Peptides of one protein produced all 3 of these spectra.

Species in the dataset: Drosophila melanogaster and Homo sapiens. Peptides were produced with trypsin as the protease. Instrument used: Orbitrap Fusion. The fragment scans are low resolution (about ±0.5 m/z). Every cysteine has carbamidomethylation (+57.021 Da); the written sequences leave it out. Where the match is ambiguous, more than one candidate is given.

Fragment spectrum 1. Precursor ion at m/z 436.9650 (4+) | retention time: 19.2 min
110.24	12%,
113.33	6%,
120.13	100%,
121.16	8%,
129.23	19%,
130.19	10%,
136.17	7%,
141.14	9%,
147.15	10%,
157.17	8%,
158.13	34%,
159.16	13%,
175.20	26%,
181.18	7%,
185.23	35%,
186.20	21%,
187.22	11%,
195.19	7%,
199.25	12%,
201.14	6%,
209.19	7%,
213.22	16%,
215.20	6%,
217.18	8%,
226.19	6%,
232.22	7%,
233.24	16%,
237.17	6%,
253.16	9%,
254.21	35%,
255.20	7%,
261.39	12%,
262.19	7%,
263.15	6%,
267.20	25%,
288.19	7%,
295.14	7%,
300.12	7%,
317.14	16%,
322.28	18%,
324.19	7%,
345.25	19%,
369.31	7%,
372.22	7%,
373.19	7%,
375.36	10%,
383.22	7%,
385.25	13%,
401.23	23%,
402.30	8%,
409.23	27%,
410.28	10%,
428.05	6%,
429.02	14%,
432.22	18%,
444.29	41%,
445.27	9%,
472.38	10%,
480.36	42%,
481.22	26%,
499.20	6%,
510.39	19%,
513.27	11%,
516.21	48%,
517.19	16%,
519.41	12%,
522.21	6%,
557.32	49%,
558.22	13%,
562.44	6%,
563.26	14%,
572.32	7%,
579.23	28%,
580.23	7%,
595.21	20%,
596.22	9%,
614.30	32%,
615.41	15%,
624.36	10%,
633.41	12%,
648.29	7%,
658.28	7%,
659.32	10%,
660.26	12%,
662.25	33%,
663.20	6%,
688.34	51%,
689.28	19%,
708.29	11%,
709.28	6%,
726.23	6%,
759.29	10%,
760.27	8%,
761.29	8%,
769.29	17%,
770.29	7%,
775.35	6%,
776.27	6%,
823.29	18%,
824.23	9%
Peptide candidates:
* RPFDPTAHDLDASFR - very high
Assigned peaks: 110.24 = immonium H | 120.13 = immonium F | 129.23 = a1 | 157.17 = y1-H2O | 175.20 = y1 | 226.19 = a2 | 237.17 = b2-NH3 | 254.21 = b2 | 322.28 = y2 | 383.22 = b3-H2O | 401.23 = b3 | 402.30 = b3 M+1 | 409.23 = y3 | 410.28 = y3 M+1 | 480.36 = y4 | 516.21 = b4 or y9^2 | 519.41 = b9^2 | 595.21 = y5 | 596.22 = y5 M+1 | 633.41 = b11^2 | 708.29 = y6 | 709.28 = y6 M+1 | 823.29 = y7 | 824.23 = y7 M+1

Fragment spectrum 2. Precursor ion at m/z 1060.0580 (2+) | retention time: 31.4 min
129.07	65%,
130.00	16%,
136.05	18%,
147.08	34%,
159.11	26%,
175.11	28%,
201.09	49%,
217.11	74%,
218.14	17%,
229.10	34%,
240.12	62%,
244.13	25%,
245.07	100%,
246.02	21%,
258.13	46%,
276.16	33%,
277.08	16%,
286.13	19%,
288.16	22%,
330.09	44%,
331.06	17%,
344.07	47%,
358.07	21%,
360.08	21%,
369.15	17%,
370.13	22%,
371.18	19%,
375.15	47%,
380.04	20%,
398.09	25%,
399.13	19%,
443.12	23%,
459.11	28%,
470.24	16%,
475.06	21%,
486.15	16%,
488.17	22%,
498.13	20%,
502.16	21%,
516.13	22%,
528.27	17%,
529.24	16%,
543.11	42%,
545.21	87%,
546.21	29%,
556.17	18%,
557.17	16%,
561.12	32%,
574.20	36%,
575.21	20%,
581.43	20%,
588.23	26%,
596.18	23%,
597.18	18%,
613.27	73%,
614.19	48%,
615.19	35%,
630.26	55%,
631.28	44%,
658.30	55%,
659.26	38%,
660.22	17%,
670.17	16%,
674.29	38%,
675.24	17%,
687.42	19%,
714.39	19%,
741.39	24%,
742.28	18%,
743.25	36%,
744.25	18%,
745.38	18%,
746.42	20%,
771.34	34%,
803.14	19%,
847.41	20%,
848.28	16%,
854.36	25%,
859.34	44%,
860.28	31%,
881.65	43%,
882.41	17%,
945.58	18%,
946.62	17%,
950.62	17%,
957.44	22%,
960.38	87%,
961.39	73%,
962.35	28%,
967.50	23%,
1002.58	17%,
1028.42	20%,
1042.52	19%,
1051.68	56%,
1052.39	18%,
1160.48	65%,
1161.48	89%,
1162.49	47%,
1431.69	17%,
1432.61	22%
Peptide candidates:
* DIEKQEGYQAWIIGIVEK - very high
Assigned peaks: 129.07 = y1-H2O | 136.05 = immonium Y | 147.08 = y1 | 159.11 = immonium W | 201.09 = a2 | 229.10 = b2 | 276.16 = y2 | 330.09 = a3 | 358.07 = b3 | 375.15 = y3 | 470.24 = y4-H2O | 486.15 = b4 | 488.17 = y4 | 545.21 = y5 | 546.21 = y5 M+1 | 596.18 = b5-H2O | 658.30 = y6 | 743.25 = b6 | 744.25 = b6 M+1 | 771.34 = y7 | 881.65 = y15^2 | 957.44 = y8 | 1002.58 = y17^2 | 1028.42 = y9

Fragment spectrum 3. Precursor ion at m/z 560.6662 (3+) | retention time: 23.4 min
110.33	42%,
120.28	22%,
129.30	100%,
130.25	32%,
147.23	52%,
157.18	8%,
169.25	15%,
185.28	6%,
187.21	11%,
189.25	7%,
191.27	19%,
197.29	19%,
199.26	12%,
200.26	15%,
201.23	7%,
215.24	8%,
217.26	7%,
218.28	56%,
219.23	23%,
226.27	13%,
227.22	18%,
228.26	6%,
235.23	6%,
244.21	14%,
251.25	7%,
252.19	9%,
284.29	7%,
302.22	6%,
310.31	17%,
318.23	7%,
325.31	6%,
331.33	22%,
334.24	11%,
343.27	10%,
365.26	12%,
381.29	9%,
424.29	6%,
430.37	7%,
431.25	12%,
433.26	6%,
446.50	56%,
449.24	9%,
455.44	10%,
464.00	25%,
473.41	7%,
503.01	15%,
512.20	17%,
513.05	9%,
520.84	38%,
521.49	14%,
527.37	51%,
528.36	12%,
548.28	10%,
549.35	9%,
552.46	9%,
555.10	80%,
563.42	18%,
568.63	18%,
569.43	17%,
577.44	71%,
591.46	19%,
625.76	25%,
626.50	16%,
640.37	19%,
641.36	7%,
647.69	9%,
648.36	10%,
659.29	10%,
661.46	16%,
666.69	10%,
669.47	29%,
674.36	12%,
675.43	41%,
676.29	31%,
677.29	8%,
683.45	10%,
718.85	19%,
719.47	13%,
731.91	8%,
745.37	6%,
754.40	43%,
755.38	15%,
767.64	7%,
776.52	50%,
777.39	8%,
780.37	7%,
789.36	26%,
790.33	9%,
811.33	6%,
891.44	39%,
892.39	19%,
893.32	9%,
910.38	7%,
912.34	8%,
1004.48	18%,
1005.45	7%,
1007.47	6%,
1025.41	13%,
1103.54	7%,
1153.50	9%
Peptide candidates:
* KDVSFVIHNLPVIAK - very high
Assigned peaks: 110.33 = immonium H | 147.23 = y1 | 218.28 = y2 | 244.21 = b2 | 325.31 = b3-H2O | 331.33 = y3 | 343.27 = b3 | 446.50 = y8^2 | 464.00 = b8^2 | 503.01 = y9^2 | 520.84 = b9^2 | 527.37 = y5 | 528.36 = y5 M+1 | 552.46 = y10^2 | 577.44 = b10^2 or b5 | 625.76 = y11^2 or b11^2 | 640.37 = y6 | 641.36 = y6 M+1 | 659.29 = b6-NH3 | 669.47 = y12^2 | 675.43 = b12^2 | 718.85 = y13^2 | 731.91 = b13^2 | 754.40 = y7 | 755.38 = y7 M+1 | 776.52 = y14^2 | 789.36 = b7 | 790.33 = b7 M+1 | 891.44 = y8 | 892.39 = y8 M+1 | 1004.48 = y9 | 1005.45 = y9 M+1 | 1103.54 = y10 | 1153.50 = b10

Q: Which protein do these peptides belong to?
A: Inactive selenide, water dikinase-like protein (Sps1, O18373, Drosophila melanogaster).

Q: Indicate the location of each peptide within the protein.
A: RPFDPTAHDLDASFR (25-39), KDVSFVIHNLPVIAK (306-320), DIEKQEGYQAWIIGIVEK (361-378).

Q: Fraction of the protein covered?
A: The coverage comes to 48 of 398 residues, or 12%.